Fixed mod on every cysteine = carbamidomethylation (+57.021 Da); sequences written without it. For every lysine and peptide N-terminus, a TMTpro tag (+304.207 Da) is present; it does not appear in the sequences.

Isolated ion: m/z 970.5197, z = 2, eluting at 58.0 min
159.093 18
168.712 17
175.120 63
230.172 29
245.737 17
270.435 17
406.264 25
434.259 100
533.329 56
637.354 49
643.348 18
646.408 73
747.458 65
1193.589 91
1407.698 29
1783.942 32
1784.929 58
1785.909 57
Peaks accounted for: immonium W = 159.093 | y_1 = 175.120 | a_1 = 406.264 | b_1 = 434.259 | b_2 = 533.329 | y_5 = 637.354 | b_3 = 646.408 | b_4 = 747.458 | y_10 = 1193.589 | y_12 = 1407.698
Best match: EVLTPGSWEAFMLR [highly likely]
PTMs: only the fixed ones | Formula: C83[13C]7H139N19[15N]2O24S | Precursor error: +2.6 ppm | Explained intensity: 70% | Species: Mus musculus | Measured neutral mass: 1939.025 Da

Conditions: The sample analysed here came from Mus musculus. Sample details: material: medial prefrontal cortex. The peptides come from proteins digested with trypsin. Instrument of acquisition: Orbitrap Fusion Lumos.